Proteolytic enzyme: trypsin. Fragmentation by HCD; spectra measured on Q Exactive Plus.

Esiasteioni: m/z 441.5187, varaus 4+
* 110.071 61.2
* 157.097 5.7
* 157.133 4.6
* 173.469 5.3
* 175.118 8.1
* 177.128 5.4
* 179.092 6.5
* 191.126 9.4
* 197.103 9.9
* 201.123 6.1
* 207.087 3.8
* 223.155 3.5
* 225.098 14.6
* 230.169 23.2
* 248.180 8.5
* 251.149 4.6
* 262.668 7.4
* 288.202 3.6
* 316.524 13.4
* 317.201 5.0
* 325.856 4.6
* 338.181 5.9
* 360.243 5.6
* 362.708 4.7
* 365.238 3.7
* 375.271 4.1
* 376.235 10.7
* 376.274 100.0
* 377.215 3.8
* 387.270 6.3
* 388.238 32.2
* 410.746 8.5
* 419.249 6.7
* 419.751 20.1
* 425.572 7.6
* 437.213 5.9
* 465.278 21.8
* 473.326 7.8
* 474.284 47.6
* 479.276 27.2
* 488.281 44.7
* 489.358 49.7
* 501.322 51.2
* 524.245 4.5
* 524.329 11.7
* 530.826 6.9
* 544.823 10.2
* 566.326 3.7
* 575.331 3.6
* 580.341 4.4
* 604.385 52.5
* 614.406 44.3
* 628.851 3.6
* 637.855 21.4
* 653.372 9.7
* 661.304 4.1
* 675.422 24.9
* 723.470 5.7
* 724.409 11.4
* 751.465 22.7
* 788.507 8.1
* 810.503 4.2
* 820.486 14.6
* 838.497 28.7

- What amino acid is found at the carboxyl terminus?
  K, lysine.

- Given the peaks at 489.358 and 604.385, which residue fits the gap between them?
  That is a gap of 115.027, so it matches aspartate (D) (residue mass 115.027).

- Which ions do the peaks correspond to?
  110.071 = imm. H, 197.103 = int. HS-CO, 207.087 = int. HS-H2O, 223.155 = int. LH-CO, 225.098 = int. HS, 230.169 = tag ion, 251.149 = int. LH, 317.201 = b1+, 325.856 = b7+++, 338.181 = int. LHS, 360.243 = a2+, 376.235 = b5++, 376.274 = y1+, 388.238 = b2+, 410.746 = b6-H2O++, 419.751 = b6++, 425.572 = b10+++, 437.213 = int. HLAD, 473.326 = a3+, 479.276 = b7-H2O++, 488.281 = b7++, 489.358 = y2+, 501.322 = b3+, 544.823 = b8++, 566.326 = y8-H2O++, 575.331 = y8++, 580.341 = b9++, 604.385 = y3+, 614.406 = b4+, 628.851 = b10-H2O++, 637.855 = b10++, 675.422 = y4+, 723.470 = a5+, 751.465 = b5+, 788.507 = y5+, 810.503 = a6+, 820.486 = b6-H2O+, 838.497 = b6+

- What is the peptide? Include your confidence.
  {"[TMT6plex]-SALLHSHLADLK[TMT6plex]": "confident"}